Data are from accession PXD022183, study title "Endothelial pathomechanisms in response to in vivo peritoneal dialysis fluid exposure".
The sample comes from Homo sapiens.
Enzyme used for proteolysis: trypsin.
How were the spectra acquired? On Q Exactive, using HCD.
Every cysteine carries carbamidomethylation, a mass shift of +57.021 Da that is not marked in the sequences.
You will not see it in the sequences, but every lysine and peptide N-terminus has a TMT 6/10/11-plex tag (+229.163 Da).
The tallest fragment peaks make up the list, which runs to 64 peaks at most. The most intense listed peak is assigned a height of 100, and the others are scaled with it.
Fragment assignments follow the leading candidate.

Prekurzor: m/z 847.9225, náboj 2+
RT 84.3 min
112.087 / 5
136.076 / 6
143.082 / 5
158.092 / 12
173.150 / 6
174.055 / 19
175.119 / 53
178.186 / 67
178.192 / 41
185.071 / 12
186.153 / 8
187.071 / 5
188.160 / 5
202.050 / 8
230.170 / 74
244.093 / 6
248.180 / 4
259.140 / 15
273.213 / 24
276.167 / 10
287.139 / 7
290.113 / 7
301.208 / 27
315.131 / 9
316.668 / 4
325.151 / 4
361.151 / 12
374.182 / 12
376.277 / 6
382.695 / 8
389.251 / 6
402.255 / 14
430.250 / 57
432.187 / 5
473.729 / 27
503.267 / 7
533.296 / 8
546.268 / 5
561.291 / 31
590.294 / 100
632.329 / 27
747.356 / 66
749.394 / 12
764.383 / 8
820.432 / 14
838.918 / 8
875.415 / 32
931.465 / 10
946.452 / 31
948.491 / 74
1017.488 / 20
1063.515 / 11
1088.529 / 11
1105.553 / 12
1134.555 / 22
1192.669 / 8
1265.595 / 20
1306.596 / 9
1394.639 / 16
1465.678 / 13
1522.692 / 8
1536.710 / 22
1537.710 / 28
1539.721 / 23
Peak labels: 112.087 [Imm-R-17] | 158.092 [y1-17] | 175.119 [y1] | 187.071 [AD internal] | 230.170 [intact tag] | 244.093 [DQ internal] | 259.140 [y2-17] | 273.213 [a1] | 276.167 [y2] | 301.208 [b1] | 315.131 [ADQ internal] | 361.151 [SAW[Oxidation] internal] | 389.251 [y3] | 402.255 [a2] | 430.250 [b2] | 432.187 [ASAW[Oxidation] internal] | 533.296 [a3] | 561.291 [b3] | 632.329 [b4] | 747.356 [b5] | 749.394 [y6] | 820.432 [y7] | 838.918 [prec-18^2] | 875.415 [b6] | 931.465 [y8-17] | 946.452 [b7] | 948.491 [y8] | 1063.515 [y9] | 1134.555 [y10] | 1265.595 [y11] | 1306.596 [b10] | 1394.639 [y12]
Putative IDs: {"AEMADQASAW[Oxidation]LTR": 0.99}
Modifications: oxidation on W10
Molecular formula: C69[13C]4H116N19[15N]O24S
Monoisotopic mass: 1693.8297 Da
Precursor mass error: +0.5 ppm
Cleavages seen: 10 of 12
From protein: Complement C4-A (C4A, P0C0L4)
Species: Homo sapiens
Precursor neutral mass: 1693.830 Da